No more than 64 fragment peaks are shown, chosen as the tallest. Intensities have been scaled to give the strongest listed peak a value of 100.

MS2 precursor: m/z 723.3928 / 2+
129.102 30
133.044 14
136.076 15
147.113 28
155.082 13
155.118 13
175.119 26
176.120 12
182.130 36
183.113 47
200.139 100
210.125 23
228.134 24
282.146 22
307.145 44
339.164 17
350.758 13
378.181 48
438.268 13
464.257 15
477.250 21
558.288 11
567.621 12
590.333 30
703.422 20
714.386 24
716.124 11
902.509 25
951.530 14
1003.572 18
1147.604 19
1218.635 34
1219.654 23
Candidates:
- QVAGSTAQLLVAC[Carbamidomethyl]K | 0.99
Modifications: carbamidomethylation on C13; Molecular formula: C61H108N18O20S; Theoretical neutral mass: 1444.7708 Da; Precursor mass error: +0.2 ppm; Share of listed intensity explained: 68%; Bond coverage: 10 of 13; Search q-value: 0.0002; Observed mass: 1444.771 Da; Residues whose order the peaks leave open: Q1-V2, G4-S5, A7-Q8
What each peak is: y1 = 147.11, y2 = 307.15, y3 = 378.18, y4 = 477.25, y5 = 590.33, y6 = 703.42, y8 = 902.51, y9 = 1003.57, y11 = 1147.60, y12 = 1218.64, b2 = 228.13, y1-H2O = 129.10, b2-H2O = 210.13, b3-NH3 = 282.15, b4-NH3 = 339.16, b10-H2O = 951.53, a2 = 200.14, precursor-H2O^2 = 714.39, imm(C(cam)) = 133.04

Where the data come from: Enzyme: trypsin. Instrument = Q Exactive HF.